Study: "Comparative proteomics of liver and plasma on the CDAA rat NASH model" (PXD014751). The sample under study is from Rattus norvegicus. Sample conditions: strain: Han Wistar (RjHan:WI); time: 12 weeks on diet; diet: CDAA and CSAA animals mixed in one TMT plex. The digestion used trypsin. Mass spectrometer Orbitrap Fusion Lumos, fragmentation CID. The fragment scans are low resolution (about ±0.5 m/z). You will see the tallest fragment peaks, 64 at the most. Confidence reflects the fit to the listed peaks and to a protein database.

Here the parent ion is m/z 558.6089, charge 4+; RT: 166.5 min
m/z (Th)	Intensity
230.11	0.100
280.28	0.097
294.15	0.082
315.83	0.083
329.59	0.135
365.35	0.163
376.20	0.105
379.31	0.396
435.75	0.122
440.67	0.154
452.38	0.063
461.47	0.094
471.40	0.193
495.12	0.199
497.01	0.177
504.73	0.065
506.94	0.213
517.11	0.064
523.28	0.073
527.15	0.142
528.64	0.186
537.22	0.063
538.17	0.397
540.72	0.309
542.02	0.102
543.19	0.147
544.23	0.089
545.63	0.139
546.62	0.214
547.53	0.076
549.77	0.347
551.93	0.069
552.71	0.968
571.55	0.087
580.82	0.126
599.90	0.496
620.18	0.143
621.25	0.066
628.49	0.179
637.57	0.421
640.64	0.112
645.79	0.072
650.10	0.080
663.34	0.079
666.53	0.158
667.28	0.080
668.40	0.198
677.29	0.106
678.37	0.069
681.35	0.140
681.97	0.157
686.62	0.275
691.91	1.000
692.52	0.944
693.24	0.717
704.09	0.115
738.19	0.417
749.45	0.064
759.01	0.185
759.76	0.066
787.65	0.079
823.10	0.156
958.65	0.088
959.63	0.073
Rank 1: (tmt)-K(tmt)AVLAALK(tmt)EQGLFR
Estimated confidence: confident
Modified residues: a TMT 6/10/11-plex tag on the N-terminus, a TMT 6/10/11-plex tag on K1 and a TMT 6/10/11-plex tag on K8
Formula: C95[13C]12H182N23[15N]3O24
Calculated monoisotopic mass: 2230.4134 Da
Explained intensity: 26%
Backbone bonds with an ion: 10 of 13
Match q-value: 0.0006
Assignments: y5 at 620.18 | y6 at 749.45 | y9++ at 645.79 | y10++ at 681.35 | y11++ at 738.19 | y12++ at 787.65 | y13++ at 823.10 | b1++ at 294.15 | b3++ at 379.31 | b4++ at 435.75 | b5++ at 471.40 | b6++ at 506.94 | b9+++ at 538.17 | b11+++ at 599.90 | b13+++ at 686.62 | y5 isotope at 621.25